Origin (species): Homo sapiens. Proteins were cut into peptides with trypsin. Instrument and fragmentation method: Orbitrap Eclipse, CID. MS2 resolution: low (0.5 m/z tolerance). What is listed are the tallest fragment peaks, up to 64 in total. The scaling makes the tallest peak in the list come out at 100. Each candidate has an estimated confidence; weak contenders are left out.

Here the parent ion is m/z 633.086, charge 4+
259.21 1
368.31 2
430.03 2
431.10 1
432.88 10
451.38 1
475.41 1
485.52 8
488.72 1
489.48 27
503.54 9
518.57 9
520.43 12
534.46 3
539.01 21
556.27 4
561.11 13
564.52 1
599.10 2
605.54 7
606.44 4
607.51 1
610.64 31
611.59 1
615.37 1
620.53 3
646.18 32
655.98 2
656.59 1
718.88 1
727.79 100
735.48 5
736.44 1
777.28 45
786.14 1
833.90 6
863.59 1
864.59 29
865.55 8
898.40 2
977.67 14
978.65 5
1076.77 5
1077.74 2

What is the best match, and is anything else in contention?
(+304.21)-DGEEEIVYAVDFNHK(+304.21)R - confident

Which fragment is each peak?
y5++ (503.54); y6++ (561.11); y7++ (610.64); y8++ (646.18); y9++ (727.79); y9+++ (485.52); y10++ (777.28); y10+++ (518.57); y11++ (833.90); y11+++ (556.27); b4 (735.48); b5 (864.59); b5++ (432.88); b6 (977.67); b6++ (489.48); b7 (1076.77); b7++ (539.01); b8++ (620.53); b9++ (655.98); b4 isotope (736.44); b5 isotope (865.55); b6 isotope (978.65); b7 isotope (1077.74)

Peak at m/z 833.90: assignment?
m/z 833.90 corresponds to y11++, i.e. the last 11 residues (IVYAVDFNHKR), charge 2+.

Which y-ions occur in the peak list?
y5, y6, y7, y8, y9, y10 and y11.